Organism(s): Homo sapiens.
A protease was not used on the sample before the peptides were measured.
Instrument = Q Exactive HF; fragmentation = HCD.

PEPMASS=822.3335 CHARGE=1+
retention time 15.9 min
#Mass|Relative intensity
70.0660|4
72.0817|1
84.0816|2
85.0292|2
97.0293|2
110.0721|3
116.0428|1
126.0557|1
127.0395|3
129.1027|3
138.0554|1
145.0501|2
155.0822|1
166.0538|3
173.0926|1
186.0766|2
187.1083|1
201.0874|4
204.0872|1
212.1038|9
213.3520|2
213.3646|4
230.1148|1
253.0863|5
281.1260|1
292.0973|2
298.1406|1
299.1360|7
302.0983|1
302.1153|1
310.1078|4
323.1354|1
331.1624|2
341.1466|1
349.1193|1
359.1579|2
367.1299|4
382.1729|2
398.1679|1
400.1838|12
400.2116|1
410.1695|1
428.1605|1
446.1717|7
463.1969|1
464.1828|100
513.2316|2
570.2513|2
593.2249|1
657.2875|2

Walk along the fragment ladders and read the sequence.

Taking the precursor at m/z 822.3335 with its charge of 1+, we get a neutral mass of 821.326 Da.

y ions read from the C-terminal end; the starting point is water plus a proton (19.018):
y1 166.0538: +147.0360 = M(+15.99)
y2 253.0863: +87.0325 = S
y3 310.1078: +57.0215 = G
y4 367.1299: +57.0221 = G
y5 464.1828: +97.0529 = P
y6 593.2249: +129.0421 = E
From the last y ion to the intact peptide (MH+): 229.11 = tentatively Q + T, order unknown

Beginning at a proton (1.007), read the b ions from the N-terminus:
b 230.1148: +229.1075 = tentatively Q + T, order unknown
b 359.1579: +129.0431 = E
b 513.2316: +154.0737 = tentatively G + P, order unknown
b 570.2513: +57.0197 = G
b 657.2875: +87.0362 = S
From the last b ion up to MH+ less water: 147.04 = M(+15.99)

These steps get as far as (229.1075 Da)EPGGSM[+15.9949], leaving the gaps open.

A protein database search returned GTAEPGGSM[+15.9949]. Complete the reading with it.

GTA weighs 229.106, for the gap of 229.1075.
Peptide mass: 821.323 Da (calculated).

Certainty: 99%
Peak assignments:
* 70.0660 = P immonium
* 155.0822 = int(PG)
* 166.0538 = y1+
* 173.0926 = int(TA)
* 201.0874 = int(AE)
* 212.1038 = int(PGG)
* 230.1148 = b3+
* 253.0863 = y2+
* 292.0973 = y3-H2O+
* 298.1406 = int(AEP)
* 299.1360 = int(PGGS)
* 310.1078 = y3+
* 331.1624 = a4+
* 341.1466 = b4-H2O+
* 349.1193 = y4-H2O+
* 359.1579 = b4+
* 367.1299 = y4+
* 400.1838 = y5-CH4SO+
* 446.1717 = y5-H2O+
* 464.1828 = y5+
* 513.2316 = b6+
* 570.2513 = b7+
* 593.2249 = y6+
* 657.2875 = b8+